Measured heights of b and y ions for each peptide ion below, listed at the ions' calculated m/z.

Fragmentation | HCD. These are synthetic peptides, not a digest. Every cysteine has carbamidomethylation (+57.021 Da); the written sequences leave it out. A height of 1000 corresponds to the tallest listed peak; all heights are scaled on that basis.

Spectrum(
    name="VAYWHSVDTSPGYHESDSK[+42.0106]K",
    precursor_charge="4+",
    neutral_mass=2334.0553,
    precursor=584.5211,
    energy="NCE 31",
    peak_list=[(147.113, 370, "y1"), (159.113, 80, "y2 2+"), (171.113, 480, "b2"), (317.218, 70, "y2"), (404.250, 260, "y3"), (436.709, 370, "y7 2+"), (518.241, 60, "y8 2+"), (519.277, 40, "y4"), (530.248, 40, "b9 2+"), (595.278, 1000, "y10 2+"), (605.943, 950, "y16 3+"), (606.269, 620, "b16 3+"), (638.794, 230, "y11 2+"), (667.969, 260, "y17 3+"), (689.318, 230, "y12 2+"), (722.324, 640, "y18 3+"), (735.352, 380, "y6"), (746.003, 980, "y19 3+"), (746.831, 310, "y13 2+"), (796.365, 200, "y14 2+"), (839.881, 580, "y15 2+"), (872.411, 280, "y7"), (908.411, 350, "y16 2+"), (908.900, 250, "b16 2+"), (1092.496, 140, "y9"), (1189.548, 290, "y10")]
)

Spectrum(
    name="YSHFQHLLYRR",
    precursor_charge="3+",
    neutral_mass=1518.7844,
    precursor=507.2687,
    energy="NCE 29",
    peak_list=[(175.119, 126, "y1"), (251.103, 53, "b2"), (360.729, 32, "y5 2+"), (388.162, 74, "b3"), (400.677, 32, "b6 2+"), (429.259, 84, "y6 2+"), (493.288, 200, "y7 2+"), (494.283, 63, "y3"), (566.822, 1000, "y8 2+"), (607.367, 63, "y4"), (635.352, 558, "y9 2+"), (673.344, 21, "b10 2+"), (678.868, 442, "y10 2+"), (720.452, 11, "y5"), (800.347, 21, "b6")]
)

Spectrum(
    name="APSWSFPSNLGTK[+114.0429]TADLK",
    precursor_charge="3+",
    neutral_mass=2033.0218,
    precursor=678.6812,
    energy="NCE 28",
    peak_list=[(147.113, 260, "y1"), (169.097, 310, "b2"), (256.129, 240, "b3"), (260.197, 990, "y2"), (375.224, 110, "y3"), (395.227, 70, "y6 2+"), (442.208, 150, "b4"), (445.751, 160, "y7 2+"), (446.261, 170, "y4"), (474.261, 250, "y8 2+"), (529.241, 110, "b5"), (530.803, 190, "y9 2+"), (547.309, 340, "y5"), (587.825, 40, "y10 2+"), (676.309, 320, "b6"), (679.867, 1000, "y12 2+"), (753.402, 290, "y13 2+"), (773.362, 20, "b7"), (789.446, 220, "y6"), (794.891, 20, "b14 2+"), (796.918, 220, "y14 2+"), (860.394, 80, "b8"), (887.923, 100, "b16 2+"), (889.957, 110, "y15 2+"), (890.494, 310, "y7"), (933.473, 160, "y16 2+"), (944.465, 10, "b17 2+"), (947.516, 850, "y8"), (974.437, 290, "b9"), (982.000, 20, "y17 2+"), (1060.600, 120, "y9"), (1087.521, 40, "b10"), (1144.542, 20, "b11"), (1174.643, 50, "y10"), (1245.590, 30, "b12"), (1261.675, 40, "y11"), (1358.727, 170, "y12"), (1592.828, 10, "y14")]
)

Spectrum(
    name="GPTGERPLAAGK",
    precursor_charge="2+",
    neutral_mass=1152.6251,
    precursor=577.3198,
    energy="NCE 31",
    peak_list=[(147.113, 420, "y1"), (155.081, 280, "b2"), (204.134, 1000, "y2"), (256.129, 160, "b3"), (275.171, 580, "y3"), (313.151, 30, "b4"), (346.208, 250, "y4"), (404.719, 30, "b8 2+"), (440.238, 100, "b9 2+"), (442.193, 50, "b5"), (449.759, 100, "y9 2+"), (459.293, 20, "y5"), (475.756, 110, "b10 2+"), (500.283, 110, "y10 2+"), (504.267, 60, "b11 2+"), (548.809, 390, "y11 2+"), (556.345, 200, "y6"), (598.294, 250, "b6"), (712.446, 140, "y7"), (808.431, 180, "b8"), (841.489, 80, "y8"), (879.468, 520, "b9"), (898.510, 420, "y9"), (950.505, 820, "b10"), (999.558, 480, "y10"), (1007.527, 540, "b11")]
)

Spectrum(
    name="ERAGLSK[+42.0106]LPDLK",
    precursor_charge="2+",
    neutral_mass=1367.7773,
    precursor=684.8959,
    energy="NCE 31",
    peak_list=[(147.113, 230, "y1"), (260.197, 670, "y2"), (286.151, 20, "b2"), (375.224, 10, "y3"), (392.719, 70, "b7 2+"), (449.261, 50, "b8 2+"), (472.277, 460, "y4"), (527.294, 30, "b5"), (555.301, 30, "b10 2+"), (585.361, 40, "y5"), (611.843, 10, "b11 2+"), (614.326, 30, "b6"), (620.375, 130, "y11 2+"), (755.466, 10, "y6"), (784.431, 220, "b7"), (842.498, 40, "y7"), (897.515, 600, "b8"), (1012.604, 40, "y9"), (1083.641, 30, "y10"), (1109.595, 1000, "b10"), (1222.679, 160, "b11")]
)

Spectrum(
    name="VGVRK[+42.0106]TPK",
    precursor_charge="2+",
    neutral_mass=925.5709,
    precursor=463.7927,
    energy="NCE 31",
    peak_list=[(147.113, 260, "y1"), (157.097, 70, "b2"), (244.166, 850, "y2"), (342.214, 90, "b6 2+"), (385.748, 80, "y6 2+"), (390.740, 30, "b7 2+"), (412.267, 30, "b4"), (414.259, 310, "y7 2+"), (582.372, 90, "b5"), (671.420, 230, "y5"), (683.420, 1000, "b6"), (770.488, 20, "y6"), (827.510, 180, "y7")]
)

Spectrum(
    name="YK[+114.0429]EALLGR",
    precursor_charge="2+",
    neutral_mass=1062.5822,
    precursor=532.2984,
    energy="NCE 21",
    peak_list=[(175.119, 40, "y1"), (232.140, 230, "y2"), (345.224, 190, "y3"), (406.208, 400, "b2"), (450.767, 190, "y7 2+"), (458.309, 130, "y4"), (529.346, 320, "y5"), (535.251, 190, "b3"), (606.288, 80, "b4"), (658.388, 1000, "y6"), (719.372, 140, "b5"), (832.456, 150, "b6")]
)

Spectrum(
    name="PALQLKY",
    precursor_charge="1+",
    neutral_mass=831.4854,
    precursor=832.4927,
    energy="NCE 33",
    peak_list=[(169.097, 340, "b2"), (282.181, 410, "b3"), (310.176, 140, "y2"), (410.240, 1000, "b4"), (423.260, 50, "y3"), (523.324, 460, "b5"), (551.319, 80, "y4"), (651.419, 160, "b6"), (664.403, 60, "y5")]
)

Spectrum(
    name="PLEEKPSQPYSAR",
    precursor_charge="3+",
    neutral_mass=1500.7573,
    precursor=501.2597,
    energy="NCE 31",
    peak_list=[(175.119, 110, "y1"), (211.144, 150, "b2"), (246.156, 50, "y2"), (297.156, 210, "y5 2+"), (333.188, 100, "y3"), (340.187, 70, "b3"), (453.227, 100, "y8 2+"), (455.237, 50, "b8 2+"), (469.229, 110, "b4"), (496.251, 180, "y4"), (517.275, 160, "y9 2+"), (581.796, 60, "y10 2+"), (585.295, 20, "b10 2+"), (593.304, 1000, "y5"), (597.324, 50, "b5"), (628.812, 50, "b11 2+"), (646.318, 280, "y11 2+"), (702.859, 440, "y12 2+"), (721.363, 60, "y6"), (808.395, 70, "y7"), (905.448, 710, "y8"), (909.468, 50, "b8")]
)

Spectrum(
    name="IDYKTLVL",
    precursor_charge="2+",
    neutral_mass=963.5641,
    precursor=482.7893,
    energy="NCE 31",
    peak_list=[(132.102, 1000, "y1"), (229.118, 510, "b2"), (231.170, 250, "y2"), (392.182, 90, "b3"), (520.277, 80, "b4"), (573.397, 180, "y5"), (621.324, 550, "b5"), (734.408, 490, "b6"), (736.460, 270, "y6"), (833.477, 240, "b7"), (851.487, 260, "y7")]
)

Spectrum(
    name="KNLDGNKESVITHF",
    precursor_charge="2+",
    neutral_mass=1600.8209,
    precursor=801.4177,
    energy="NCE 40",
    peak_list=[(166.086, 90, "y1"), (243.145, 160, "b2"), (303.145, 1000, "y2"), (356.229, 100, "b3"), (404.193, 270, "y3"), (450.233, 10, "b8 2+"), (471.256, 120, "b4"), (493.749, 20, "b9 2+"), (517.277, 70, "y4"), (528.278, 70, "b5"), (566.293, 10, "y10 2+"), (616.345, 20, "y5"), (642.321, 80, "b6"), (703.377, 50, "y6"), (770.416, 50, "b7"), (832.420, 30, "y7"), (899.458, 30, "b8"), (960.515, 10, "y8"), (986.490, 30, "b9"), (1085.559, 40, "b10"), (1131.579, 20, "y10"), (1299.690, 10, "b12")]
)

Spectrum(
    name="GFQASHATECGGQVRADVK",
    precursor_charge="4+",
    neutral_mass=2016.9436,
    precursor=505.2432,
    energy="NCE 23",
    peak_list=[(147.113, 30, "y1"), (205.097, 210, "b2"), (246.181, 360, "y2"), (333.156, 50, "b3"), (465.262, 40, "y9 2+"), (509.916, 50, "y14 3+"), (538.927, 140, "y15 3+"), (545.277, 130, "y10 2+"), (562.606, 640, "y16 3+"), (605.292, 1000, "y17 3+"), (609.798, 60, "y11 2+"), (660.322, 40, "y12 2+"), (695.841, 60, "y13 2+"), (807.886, 20, "y15 2+")]
)

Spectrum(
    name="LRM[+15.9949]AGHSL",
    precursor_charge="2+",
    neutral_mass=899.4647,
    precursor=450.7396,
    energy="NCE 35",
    peak_list=[(110.071, 1000, "Imm-H"), (132.102, 250, "y1"), (219.134, 587, "y2"), (270.192, 87, "b2"), (273.147, 22, "b5 2+"), (341.676, 859, "b6 2+"), (356.193, 76, "y3"), (385.192, 576, "b7 2+"), (394.198, 380, "y7 2+"), (413.214, 43, "y4"), (417.228, 54, "b3"), (484.251, 43, "y5"), (488.265, 98, "b4"), (545.286, 826, "b5"), (631.287, 33, "y6"), (682.345, 261, "b6"), (787.388, 43, "y7")]
)